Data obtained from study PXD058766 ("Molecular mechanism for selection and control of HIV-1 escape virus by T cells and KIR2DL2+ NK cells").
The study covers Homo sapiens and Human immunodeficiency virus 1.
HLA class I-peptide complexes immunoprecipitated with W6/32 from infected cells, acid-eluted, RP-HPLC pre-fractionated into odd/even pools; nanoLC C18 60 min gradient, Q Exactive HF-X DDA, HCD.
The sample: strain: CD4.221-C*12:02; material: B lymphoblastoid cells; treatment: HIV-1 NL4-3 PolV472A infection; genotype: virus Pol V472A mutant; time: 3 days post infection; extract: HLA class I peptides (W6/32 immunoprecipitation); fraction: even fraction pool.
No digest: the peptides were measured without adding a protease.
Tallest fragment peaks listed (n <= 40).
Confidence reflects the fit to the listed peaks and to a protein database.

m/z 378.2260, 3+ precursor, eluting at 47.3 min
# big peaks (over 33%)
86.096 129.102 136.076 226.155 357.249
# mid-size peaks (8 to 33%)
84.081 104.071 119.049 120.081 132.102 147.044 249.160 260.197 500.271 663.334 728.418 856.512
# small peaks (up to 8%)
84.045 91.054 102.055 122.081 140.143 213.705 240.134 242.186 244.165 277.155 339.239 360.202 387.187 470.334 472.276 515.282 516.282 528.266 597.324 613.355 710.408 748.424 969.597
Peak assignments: 132.102 (y(1) +L), 260.197 (y(2) +K), 357.249 (y(3) +P), 470.334 (y(4) +L), 728.418 (y(6) +EE), 856.512 (y(7) +K), 969.597 (y(8) +I), 277.155 (b(2) +YI), 663.334 (b(5) +KEE), 242.186 (y(2)-H2O), 339.239 (y(3)-H2O), 710.408 (y(6)-H2O), 516.282 (b(4)-H2O), 249.160 (a(2)), 226.155 (int. PK), 387.187 (int. KEE), 500.271 (int. IKEE), 84.045 (E-H2O immonium), 84.081 (K-NH3 immonium), 86.096 (L/I immonium), 102.055 (E immonium), 136.076 (Y immonium)
First choice: YIKEELPKL
Posterior probability: 0.99
Modifications: none
Monoisotopic mass: 1131.6540 Da
Explained intensity: 69%
Backbone bonds with an ion: 7 of 8
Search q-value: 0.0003